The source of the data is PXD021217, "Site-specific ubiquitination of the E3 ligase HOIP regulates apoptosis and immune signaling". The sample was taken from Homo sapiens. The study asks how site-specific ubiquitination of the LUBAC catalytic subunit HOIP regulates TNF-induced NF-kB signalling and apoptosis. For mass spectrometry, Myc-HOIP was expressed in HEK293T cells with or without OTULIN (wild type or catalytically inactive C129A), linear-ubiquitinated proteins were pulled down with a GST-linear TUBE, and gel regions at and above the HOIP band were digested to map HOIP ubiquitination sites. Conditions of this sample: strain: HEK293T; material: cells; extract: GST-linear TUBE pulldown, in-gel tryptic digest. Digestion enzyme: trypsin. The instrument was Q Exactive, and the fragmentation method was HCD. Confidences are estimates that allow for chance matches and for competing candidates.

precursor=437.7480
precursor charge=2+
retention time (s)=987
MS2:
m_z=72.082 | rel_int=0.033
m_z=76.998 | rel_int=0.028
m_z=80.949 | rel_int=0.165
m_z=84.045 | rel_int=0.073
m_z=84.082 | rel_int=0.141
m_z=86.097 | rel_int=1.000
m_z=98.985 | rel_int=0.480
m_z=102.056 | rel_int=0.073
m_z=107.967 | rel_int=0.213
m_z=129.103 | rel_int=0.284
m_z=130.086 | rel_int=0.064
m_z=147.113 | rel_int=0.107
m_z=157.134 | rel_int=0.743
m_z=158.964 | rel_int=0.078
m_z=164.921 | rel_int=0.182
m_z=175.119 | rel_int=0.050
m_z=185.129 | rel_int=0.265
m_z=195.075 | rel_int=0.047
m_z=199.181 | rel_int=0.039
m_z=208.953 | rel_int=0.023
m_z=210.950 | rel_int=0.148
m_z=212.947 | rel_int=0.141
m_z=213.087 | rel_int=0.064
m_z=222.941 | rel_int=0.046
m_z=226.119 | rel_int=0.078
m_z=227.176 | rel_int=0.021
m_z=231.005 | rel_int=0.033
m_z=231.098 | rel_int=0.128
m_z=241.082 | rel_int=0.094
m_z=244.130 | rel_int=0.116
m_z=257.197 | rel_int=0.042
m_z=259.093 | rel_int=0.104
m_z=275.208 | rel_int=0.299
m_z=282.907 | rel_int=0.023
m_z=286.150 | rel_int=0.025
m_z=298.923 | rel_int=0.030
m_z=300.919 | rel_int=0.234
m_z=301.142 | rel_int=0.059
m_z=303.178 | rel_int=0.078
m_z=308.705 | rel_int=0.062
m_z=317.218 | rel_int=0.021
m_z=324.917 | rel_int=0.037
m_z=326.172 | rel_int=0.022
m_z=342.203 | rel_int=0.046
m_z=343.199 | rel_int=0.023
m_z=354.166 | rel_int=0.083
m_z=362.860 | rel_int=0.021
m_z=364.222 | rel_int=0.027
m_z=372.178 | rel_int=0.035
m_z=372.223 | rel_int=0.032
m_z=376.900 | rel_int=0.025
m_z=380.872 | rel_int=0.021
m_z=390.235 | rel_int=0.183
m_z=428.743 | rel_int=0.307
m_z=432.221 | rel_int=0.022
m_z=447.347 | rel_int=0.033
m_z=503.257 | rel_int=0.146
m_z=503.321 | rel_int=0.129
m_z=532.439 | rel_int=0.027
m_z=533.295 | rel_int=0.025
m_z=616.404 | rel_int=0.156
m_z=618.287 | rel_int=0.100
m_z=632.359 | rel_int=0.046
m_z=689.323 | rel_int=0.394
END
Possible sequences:
1. EELIDKK (likely)
Peaks accounted for:
147.11  y1
275.21  y2
390.24  y3
503.32  y4
616.40  y5
308.71  y5(2+)
259.09  b2
372.18  b3
129.10  y1-H2O
130.09  y1-NH3
257.20  y2-H2O
372.22  y3-H2O
364.22  y6-H2O(2+)
241.08  b2-H2O
354.17  b3-H2O
102.06  a1
231.10  a2
428.74  prec-H2O(2+)
342.20  LID internal
84.05  imm(E-H2O)
84.08  imm(K-NH3)
86.10  imm(L/I)